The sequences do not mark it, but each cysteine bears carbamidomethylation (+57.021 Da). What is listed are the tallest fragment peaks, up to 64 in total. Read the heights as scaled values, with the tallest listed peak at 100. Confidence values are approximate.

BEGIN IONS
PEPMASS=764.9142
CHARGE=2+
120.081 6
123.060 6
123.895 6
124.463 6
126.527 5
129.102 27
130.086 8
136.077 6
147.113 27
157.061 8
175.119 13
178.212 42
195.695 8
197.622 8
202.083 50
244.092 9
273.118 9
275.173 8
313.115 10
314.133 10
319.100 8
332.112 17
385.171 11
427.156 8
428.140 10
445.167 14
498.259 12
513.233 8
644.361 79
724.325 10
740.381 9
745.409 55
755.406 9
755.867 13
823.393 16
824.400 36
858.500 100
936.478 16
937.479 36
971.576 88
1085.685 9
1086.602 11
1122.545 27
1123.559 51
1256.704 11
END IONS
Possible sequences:
#1 SNAGDIIITPTDALK | 99%
PTMs: none
Molecular formula: C66H113N17O24
Calculated mass: 1527.8144 Da
Mass error: -0.4 ppm
Intensity explained: 56%
Measured neutral mass: 1527.814 Da
Residues the ladder does not order: S1-N2, G4-D5, P10-L14
Ions assigned: y(1)+ (147.11); y(6)+ (644.36); y(7)+ (745.41); y(8)+ (858.50); y(9)+ (971.58); y(12)+ (1256.70); b(2)+ (202.08); b(3)+ (273.12); b(5)+ (445.17); y(1)-H2O+ (129.10); y(1)-NH3+ (130.09); b(4)-NH3+ (313.12); b(5)-H2O+ (427.16); b(5)-NH3+ (428.14); int AGD (244.09); int PTD (314.13); int PTDA (385.17)

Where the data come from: Species listed for the study: Spodoptera frugiperda and Trichoplusia ni. The sample: strain: High Five; material: cells; extract: tryptic peptides, high pH reversed-phase prefractionated; method: MaxQuant Andromeda peak list, HCD FTMS. Digestion of the proteins employed trypsin. The peak lists were processed by MaxQuant, which moves fragments of known charge to their 1+ m/z.